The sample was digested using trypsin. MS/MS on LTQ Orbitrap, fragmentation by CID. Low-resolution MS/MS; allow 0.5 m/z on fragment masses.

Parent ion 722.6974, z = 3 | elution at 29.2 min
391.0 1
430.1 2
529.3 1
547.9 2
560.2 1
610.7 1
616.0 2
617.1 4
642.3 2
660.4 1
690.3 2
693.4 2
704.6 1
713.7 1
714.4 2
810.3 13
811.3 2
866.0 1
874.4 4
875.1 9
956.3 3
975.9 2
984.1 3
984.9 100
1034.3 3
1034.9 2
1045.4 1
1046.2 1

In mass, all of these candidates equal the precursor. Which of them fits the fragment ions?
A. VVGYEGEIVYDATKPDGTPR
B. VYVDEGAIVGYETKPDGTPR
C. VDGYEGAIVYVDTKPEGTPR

Candidate A. Number of matched b and y ions: 12 for A, 6 for B and 3 for C.

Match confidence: 99%
Interpreted peaks: 430.1 is y4+, 810.3 is y15++, 874.4 is y16++, 956.3 is y17++, 984.9 is y18++, 1034.3 is y19++